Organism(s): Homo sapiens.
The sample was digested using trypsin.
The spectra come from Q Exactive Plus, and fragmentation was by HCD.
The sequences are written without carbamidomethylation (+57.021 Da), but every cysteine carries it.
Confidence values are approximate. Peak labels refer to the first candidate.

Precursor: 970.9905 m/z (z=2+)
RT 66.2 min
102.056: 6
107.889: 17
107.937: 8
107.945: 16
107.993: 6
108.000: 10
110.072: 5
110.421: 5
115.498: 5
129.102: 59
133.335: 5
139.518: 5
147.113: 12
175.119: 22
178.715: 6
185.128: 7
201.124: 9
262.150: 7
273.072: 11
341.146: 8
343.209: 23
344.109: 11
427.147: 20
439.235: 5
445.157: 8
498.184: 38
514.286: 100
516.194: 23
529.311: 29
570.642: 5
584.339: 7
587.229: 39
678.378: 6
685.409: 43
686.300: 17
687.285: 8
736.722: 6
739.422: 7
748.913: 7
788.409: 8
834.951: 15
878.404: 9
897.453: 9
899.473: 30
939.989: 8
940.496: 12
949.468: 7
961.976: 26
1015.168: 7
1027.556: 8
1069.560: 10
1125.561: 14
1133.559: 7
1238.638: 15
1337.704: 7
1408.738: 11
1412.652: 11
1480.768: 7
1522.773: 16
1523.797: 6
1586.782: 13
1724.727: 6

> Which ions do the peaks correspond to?
175.119 y1
262.150 y2
529.311 y5
685.409 y6
1027.556 y9
514.286 y9^2
748.913 y14^2
834.951 y16^2
899.473 y17^2
273.072 b2
344.109 b3
445.157 b4
516.194 b5
587.229 b6
686.300 b7
1412.652 b13
897.453 y8-17
1125.561 y10-17
1238.638 y11-17
1337.704 y12-17
1408.738 y13-17
427.147 b4-18
498.184 b5-18
961.976 parent-18^2
102.056 imm E

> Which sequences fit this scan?
(fo)-DEATAAVIDLNDRPIGSR, high

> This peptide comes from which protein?
RNA-binding protein 12 (RBM12, Q9NTZ6), residues 908 to 925.

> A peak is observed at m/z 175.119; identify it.
The identity of the m/z 175.119 peak is y1: the last residue (R), charge 1+.